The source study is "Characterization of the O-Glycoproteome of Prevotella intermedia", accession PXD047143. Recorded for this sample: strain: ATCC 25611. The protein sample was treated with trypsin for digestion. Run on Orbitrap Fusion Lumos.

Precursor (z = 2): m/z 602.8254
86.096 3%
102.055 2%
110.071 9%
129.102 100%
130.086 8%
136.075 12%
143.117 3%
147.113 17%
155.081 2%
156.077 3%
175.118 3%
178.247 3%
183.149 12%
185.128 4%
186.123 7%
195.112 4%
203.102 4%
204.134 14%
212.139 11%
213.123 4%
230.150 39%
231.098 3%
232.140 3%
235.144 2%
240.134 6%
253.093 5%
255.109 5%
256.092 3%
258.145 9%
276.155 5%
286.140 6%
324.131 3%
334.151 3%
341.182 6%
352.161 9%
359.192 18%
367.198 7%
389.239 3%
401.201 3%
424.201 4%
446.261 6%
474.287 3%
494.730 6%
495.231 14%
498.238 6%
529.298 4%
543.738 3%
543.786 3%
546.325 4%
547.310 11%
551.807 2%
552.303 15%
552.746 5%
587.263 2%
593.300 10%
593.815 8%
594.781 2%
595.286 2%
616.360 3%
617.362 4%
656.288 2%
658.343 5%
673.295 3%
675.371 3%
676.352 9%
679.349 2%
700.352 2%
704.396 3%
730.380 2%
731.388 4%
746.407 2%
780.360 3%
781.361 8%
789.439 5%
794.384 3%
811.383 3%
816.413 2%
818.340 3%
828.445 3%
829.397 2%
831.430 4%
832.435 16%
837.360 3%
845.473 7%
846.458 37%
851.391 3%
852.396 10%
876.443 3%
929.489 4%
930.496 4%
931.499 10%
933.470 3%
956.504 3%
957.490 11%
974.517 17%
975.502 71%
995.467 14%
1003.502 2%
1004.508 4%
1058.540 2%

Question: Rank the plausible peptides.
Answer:
  TKEGLETGLQ(deam)K | 99%

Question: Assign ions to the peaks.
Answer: imm(L/I) = 86.10, imm(E) = 102.06, y1-H2O = 129.10, y1-NH3 = 130.09, y1 = 147.11, b2-H2O = 212.14, b2-NH3 = 213.12, b2 = 230.15, y2-H2O = 258.15, y2 = 276.16, b3-H2O = 341.18, b3 = 359.19, y3 = 389.24, GLET internal = 401.20, y4 = 446.26, b5 = 529.30, y10-NH3(2+) = 543.79, y5 = 547.31, y10(2+) = 552.30, precursor-H2O(2+) = 593.82, b6 = 658.34, y6 = 676.35, y7 = 789.44, b8 = 816.41, y8-H2O = 828.45, y8 = 846.46, b9 = 929.49, y9-H2O = 957.49, y9 = 975.50, b10 = 1058.54